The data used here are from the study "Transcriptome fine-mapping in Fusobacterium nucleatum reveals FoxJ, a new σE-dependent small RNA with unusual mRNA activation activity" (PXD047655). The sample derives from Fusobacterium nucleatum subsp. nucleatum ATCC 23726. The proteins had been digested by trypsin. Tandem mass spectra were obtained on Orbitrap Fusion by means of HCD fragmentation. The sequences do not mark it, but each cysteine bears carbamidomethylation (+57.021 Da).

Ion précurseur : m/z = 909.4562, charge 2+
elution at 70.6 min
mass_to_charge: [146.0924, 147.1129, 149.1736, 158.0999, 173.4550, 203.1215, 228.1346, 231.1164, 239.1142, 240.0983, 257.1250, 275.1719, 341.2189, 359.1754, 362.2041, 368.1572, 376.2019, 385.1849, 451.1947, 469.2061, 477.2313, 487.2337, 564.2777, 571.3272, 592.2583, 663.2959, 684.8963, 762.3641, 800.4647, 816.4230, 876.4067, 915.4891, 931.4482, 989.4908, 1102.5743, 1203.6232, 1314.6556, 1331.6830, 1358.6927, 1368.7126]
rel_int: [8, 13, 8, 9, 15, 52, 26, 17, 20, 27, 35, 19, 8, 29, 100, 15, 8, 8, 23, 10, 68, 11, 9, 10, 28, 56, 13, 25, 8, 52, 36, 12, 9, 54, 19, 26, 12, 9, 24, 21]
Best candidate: MVQQQTILNVADN[Deamidated]SGAK (high, 99%)
Elemental formula: C75H128N22O28S; Intensity explained: 68%; Bonds covered: 14 of 16; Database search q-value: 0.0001; Precursor neutral mass: 1816.898 Da; Order not fixed by the main ion series: M1-V2, G15-A16
Annotation:
mz,ion
147.1129,y1
203.1215,a2
228.1346,int VQ
231.1164,b2
257.1250,int QQ
275.1719,y3
341.2189,int ILN
359.1754,b3
362.2041,y4
385.1849,int QQQ
477.2313,y5
487.2337,b4
592.2583,y6
663.2959,y7
762.3641,y8
876.4067,y9
989.4908,y10
1102.5743,y11
1203.6232,y12
1314.6556,y13-NH3
1331.6830,y13